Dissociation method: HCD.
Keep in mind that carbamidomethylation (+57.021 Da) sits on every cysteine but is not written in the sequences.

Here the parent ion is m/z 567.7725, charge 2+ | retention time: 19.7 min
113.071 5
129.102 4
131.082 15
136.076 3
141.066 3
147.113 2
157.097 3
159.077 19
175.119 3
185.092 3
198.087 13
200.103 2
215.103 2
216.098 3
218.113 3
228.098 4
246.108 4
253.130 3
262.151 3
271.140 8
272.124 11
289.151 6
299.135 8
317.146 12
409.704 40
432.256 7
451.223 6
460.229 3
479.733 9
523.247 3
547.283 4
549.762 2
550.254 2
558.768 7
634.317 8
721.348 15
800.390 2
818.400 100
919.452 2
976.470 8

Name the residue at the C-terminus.
Arginine, i.e. R.

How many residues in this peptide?
The peptide is 12 residues long.

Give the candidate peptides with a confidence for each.
ASGTPSSDAVSR - very strong, 99%

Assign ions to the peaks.
175.119: y1, 262.151: y2, 432.256: y4, 547.283: y5, 634.317: y6, 721.348: y7, 818.400: y8, 409.704: y8++, 919.452: y9, 460.229: y9++, 976.470: y10, 159.077: b2, 216.098: b3, 317.146: b4, 800.390: y8-H2O, 451.223: y9-H2O++, 479.733: y10-H2O++, 523.247: y11-H2O++, 141.066: b2-H2O, 198.087: b3-H2O, 299.135: b4-H2O, 131.082: a2, 289.151: a4, 558.768: precursor-H2O++, 157.097: internal PS-CO, 185.092: internal PS, 228.098: internal SGT-H2O, 246.108: internal SGT, 272.124: internal PSS